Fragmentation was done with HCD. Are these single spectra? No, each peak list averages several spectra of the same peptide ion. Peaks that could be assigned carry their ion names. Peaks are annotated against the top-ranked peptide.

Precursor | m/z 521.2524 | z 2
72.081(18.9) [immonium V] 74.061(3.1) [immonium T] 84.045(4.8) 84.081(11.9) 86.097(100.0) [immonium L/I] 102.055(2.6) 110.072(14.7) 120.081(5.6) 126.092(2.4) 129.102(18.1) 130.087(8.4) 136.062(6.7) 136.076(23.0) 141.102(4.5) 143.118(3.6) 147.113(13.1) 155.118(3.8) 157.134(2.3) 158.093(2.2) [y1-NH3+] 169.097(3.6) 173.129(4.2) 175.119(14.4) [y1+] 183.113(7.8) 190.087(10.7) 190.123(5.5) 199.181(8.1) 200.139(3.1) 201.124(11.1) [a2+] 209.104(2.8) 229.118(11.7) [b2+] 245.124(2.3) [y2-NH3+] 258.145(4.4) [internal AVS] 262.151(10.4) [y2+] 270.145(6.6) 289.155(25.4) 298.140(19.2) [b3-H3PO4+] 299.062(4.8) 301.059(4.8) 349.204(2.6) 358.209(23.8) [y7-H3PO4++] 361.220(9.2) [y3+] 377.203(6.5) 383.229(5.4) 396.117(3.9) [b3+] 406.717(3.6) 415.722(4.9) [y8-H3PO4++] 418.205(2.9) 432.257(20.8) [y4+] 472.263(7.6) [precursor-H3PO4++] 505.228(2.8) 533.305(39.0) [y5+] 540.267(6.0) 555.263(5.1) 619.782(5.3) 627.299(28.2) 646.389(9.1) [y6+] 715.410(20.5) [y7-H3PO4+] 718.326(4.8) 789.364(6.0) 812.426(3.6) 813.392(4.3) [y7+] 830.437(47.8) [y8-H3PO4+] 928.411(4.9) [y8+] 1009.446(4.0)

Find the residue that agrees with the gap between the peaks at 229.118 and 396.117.
The step is 166.999; serine (S) with phosphorylation has residue mass 166.998 and matches it.

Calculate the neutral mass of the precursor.
Multiplying (m/z − 1.00728) by 2 gives a neutral mass of 1040.490 Da.

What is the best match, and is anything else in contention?
IDS[Phospho]LTAVSR - 0.99

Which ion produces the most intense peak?
Peak at m/z 86.097, assigned immonium L/I: the immonium ion of leucine or isoleucine.

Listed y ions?
y1, y2, y3, y4, y5, y6, y7 and y8.